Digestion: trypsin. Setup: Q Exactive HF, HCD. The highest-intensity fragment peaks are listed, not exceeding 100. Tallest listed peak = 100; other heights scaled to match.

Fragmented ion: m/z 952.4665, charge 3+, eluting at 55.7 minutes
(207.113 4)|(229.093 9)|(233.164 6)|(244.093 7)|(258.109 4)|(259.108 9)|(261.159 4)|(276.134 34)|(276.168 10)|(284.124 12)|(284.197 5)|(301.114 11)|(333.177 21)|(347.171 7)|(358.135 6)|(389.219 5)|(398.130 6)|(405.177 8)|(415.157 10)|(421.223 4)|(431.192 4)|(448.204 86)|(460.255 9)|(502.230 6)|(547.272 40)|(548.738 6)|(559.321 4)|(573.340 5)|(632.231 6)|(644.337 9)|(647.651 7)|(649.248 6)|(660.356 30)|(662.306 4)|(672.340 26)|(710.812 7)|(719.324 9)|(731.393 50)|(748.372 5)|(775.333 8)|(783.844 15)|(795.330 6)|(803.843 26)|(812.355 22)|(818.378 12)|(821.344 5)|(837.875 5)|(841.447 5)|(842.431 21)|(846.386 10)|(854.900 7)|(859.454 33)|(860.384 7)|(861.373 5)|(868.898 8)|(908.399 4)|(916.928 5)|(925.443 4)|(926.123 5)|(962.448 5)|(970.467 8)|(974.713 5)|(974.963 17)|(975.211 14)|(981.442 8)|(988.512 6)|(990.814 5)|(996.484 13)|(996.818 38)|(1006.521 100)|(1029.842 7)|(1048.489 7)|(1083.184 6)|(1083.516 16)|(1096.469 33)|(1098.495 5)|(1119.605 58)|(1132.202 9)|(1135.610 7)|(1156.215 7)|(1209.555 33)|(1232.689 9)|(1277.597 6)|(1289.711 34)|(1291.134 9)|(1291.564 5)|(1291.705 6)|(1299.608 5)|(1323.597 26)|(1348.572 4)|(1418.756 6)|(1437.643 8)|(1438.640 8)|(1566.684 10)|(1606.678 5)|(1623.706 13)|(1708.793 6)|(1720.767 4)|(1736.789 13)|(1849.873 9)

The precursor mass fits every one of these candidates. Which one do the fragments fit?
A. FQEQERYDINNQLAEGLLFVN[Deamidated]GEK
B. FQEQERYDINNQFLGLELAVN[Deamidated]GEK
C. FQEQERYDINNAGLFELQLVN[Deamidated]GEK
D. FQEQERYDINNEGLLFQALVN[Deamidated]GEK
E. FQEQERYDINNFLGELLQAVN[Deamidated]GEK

Selected: D, FQEQERYDINNEGLLFQALVN[Deamidated]GEK. Match counts for b and y ions: 15 for A, 16 for B, 16 for C, 30 for D and 16 for E.

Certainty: 99%
Labelled peaks: 229.093: internal NN | 233.164: internal LF-CO | 244.093: internal NE | 258.109: internal QE | 259.108: b2-NH3 | 261.159: internal LF | 276.134: b2 | 284.197: internal GLL | 301.114: internal NEG | 333.177: y3 | 347.171: internal FQA | 358.135: internal NNE | 389.219: internal LFQ | 405.177: b3 | 415.157: internal NNEG | 421.223: y8-H2O 2+ | 448.204: y4 | 460.255: internal LFQA | 547.272: y5 | 548.738: b8 2+ | 660.356: y6 | 662.306: b10 2+ | 710.812: b11-NH3 2+ | 719.324: b11 2+ | 731.393: y7 | 775.333: b12-NH3 2+ | 783.844: b12 2+ | 803.843: b13-NH3 2+ | 812.355: b13 2+ | 818.378: b6 | 841.447: y8-H2O | 842.431: y8-NH3 | 859.454: y8 | 860.384: b14-NH3 2+ | 868.898: b14 2+ | 916.928: b15-NH3 2+ | 925.443: b15 2+ | 981.442: b7 | 988.512: y9-H2O | 1006.521: y9 | 1096.469: b8 | 1119.605: y10 | 1209.555: b9 | 1232.689: y11 | 1289.711: y12 | 1323.597: b10 | 1418.756: y13 | 1437.643: b11 | 1438.640: b11 isotope | 1566.684: b12 | 1606.678: b13-NH3 | 1623.706: b13 | 1708.793: a14 | 1736.789: b14 | 1849.873: b15